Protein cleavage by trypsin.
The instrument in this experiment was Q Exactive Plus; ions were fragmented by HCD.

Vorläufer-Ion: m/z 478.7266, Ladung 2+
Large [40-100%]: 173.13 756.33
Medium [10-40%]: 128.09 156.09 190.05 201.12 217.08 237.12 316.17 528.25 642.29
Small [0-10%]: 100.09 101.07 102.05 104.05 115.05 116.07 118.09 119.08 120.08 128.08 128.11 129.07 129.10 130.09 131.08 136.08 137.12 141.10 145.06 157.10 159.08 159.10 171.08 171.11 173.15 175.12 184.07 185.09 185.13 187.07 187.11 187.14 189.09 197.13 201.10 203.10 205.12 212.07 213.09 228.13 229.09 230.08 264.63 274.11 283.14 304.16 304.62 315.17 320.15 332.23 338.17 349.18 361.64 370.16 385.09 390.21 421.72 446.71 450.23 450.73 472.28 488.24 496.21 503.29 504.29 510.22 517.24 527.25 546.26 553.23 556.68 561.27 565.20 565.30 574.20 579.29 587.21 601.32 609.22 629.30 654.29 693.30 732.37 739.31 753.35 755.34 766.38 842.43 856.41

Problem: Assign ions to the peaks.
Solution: 104.05 imm. M, 173.13 a2, 185.13 y1, 201.12 b2, 264.63 y4²⁺, 315.17 b3, 316.17 y2, 370.16 y6-NH3²⁺, 528.25 y4, 642.29 y5, 739.31 y6-NH3, 756.33 y6

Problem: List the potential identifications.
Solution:
  SINNPDMR(+10.01)	95%

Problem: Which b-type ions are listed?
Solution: b2 and b3.